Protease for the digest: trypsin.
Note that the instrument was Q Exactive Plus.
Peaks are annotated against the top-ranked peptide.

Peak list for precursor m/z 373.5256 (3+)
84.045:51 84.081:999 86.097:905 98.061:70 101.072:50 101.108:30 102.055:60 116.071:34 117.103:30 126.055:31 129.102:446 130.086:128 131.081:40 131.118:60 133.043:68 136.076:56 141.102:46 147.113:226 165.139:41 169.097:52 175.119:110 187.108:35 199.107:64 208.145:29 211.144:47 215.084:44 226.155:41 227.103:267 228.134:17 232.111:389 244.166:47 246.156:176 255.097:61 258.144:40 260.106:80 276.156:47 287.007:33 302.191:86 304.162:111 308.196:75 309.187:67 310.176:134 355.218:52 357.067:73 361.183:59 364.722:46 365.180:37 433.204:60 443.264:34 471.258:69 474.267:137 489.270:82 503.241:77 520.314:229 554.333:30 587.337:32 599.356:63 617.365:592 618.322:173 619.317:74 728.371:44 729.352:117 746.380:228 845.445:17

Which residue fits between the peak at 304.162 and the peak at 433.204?
The step is 129.042; glutamate (E) has residue mass 129.043 and matches it.

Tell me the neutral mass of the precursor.
1117.555 Da; that is (m/z − 1.00728) times 3.

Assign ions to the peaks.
{"imm. E-H2O": 84.045, "imm. K-NH3": 84.081, "imm. L/I": 86.097, "imm. Q": 101.072, "imm. K": 101.108, "imm. E": 102.055, "imm. C(cam)": 133.043, "y1": 175.119, "y2": 304.162, "y6-NH3++": 365.180, "y3": 433.204, "y8++": 503.241, "y5": 618.322, "y6-H2O": 728.371, "y6-NH3": 729.352, "y6": 746.380, "y7": 845.445}

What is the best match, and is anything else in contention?
IC(+57.02)VQGKEER (secure, 99%)

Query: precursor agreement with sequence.
The theoretical value, m/z 373.5256, yields a relative error of 0.0 ppm.

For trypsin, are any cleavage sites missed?
Missed cleavage count: 1; located after K6.

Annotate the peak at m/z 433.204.
m/z 433.204 is labelled y3, which refers to the last 3 residues (EER), charge 1+.